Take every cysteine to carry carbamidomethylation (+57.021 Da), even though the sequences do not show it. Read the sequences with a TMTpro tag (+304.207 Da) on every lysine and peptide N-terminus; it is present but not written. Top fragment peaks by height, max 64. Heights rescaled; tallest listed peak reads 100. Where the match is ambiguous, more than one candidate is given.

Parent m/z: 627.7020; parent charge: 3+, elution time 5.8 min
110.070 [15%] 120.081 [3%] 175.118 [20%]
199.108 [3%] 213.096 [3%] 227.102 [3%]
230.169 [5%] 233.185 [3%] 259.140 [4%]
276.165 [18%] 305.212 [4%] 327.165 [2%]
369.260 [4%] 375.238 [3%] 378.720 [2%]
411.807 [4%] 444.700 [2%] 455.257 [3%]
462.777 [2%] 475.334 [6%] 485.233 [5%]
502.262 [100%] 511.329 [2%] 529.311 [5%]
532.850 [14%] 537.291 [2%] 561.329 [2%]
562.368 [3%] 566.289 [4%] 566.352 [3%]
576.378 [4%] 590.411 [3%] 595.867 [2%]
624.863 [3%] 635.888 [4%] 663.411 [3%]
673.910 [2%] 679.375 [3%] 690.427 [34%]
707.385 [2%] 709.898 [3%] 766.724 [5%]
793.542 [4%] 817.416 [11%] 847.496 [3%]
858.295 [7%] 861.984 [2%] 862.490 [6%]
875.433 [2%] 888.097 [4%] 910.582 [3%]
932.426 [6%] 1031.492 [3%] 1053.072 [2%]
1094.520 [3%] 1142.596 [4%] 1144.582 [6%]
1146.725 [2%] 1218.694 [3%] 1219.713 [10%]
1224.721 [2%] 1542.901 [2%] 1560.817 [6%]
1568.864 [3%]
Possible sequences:
  KLVDSLDPETR [99%]
Modified residues: only the fixed ones
Chemical formula: C70[13C]14H143N17[15N]4O26
Monoisotopic mass: 1880.0864 Da
Precursor error: -1.2 ppm
Share of listed intensity explained: 58%
Measured neutral mass: 1880.084 Da
Order not shown by the fragments: S5-D7, P8-E9
Peaks accounted for: y1 (175.118); int. PE-CO (199.108); int. PE (227.102); y2-NH3 (259.140); y2 (276.165); intact tag (305.212); b1^2 (369.260); b3^2 (475.334); y4-NH3 (485.233); y4 (502.262); b4^2 (532.850); b7^2 (690.427); y7 (817.416); y8 (932.426); y9 (1031.492); y10 (1144.582)

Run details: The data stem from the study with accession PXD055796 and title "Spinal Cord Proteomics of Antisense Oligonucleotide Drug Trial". Sample source (organism): Homo sapiens. Conditions of this sample: run type: fraction series; material: spinal cord tissue; extract: high-pH reversed-phase peptide fraction; fraction: 86. Proteins were digested with trypsin. Tandem mass spectra were obtained on Orbitrap Astral by means of HCD fragmentation.